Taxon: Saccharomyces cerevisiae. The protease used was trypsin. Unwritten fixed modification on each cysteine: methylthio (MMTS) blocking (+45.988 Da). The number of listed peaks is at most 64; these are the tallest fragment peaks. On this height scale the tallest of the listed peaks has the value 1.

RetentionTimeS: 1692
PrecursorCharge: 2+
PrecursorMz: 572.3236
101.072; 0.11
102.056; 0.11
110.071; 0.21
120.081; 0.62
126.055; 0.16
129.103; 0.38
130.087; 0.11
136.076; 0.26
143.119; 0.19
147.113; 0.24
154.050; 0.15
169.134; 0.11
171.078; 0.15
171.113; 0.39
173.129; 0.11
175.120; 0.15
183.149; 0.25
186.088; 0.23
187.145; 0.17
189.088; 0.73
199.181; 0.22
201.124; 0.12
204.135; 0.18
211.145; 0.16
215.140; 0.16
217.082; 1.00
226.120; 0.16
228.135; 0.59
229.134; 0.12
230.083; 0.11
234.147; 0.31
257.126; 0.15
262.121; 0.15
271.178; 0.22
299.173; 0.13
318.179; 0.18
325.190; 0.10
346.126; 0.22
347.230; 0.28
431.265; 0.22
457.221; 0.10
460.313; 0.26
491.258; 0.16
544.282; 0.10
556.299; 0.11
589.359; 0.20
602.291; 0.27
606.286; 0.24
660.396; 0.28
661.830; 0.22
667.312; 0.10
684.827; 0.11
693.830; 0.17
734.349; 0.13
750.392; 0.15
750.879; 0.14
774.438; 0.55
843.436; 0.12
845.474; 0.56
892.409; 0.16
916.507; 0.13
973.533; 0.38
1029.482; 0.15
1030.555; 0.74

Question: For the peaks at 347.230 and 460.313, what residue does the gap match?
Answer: With a residue mass of 113.084, leucine or isoleucine (L/I) matches the gap of 113.083.

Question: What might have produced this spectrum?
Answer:
#1 LGGAANAEILSK: 99%

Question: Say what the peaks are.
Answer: 147.11 y(1); 234.15 y(2); 347.23 y(3); 460.31 y(4); 589.36 y(5); 660.40 y(6); 774.44 y(7); 845.47 y(8); 916.51 y(9); 973.53 y(10); 1030.56 y(11); 171.11 b(2); 228.14 b(3); 299.17 b(4); 129.10 y(1)-H2O; 130.09 y(1)-NH3; 667.31 b(8)-NH3; 143.12 a(2); 271.18 a(4); 186.09 internal-GGA; 257.13 internal-AAN; 102.06 immonium E

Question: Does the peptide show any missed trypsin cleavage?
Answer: None.

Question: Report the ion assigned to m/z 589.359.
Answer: Ion y(5) is the peak at m/z 589.359: the last 5 residues (EILSK), charge 1+.

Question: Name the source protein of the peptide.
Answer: Acyl-coenzyme A oxidase (POX1, P13711), residues 734 to 745.

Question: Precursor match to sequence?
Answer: Calc. m/z 572.3220, error +2.7 ppm.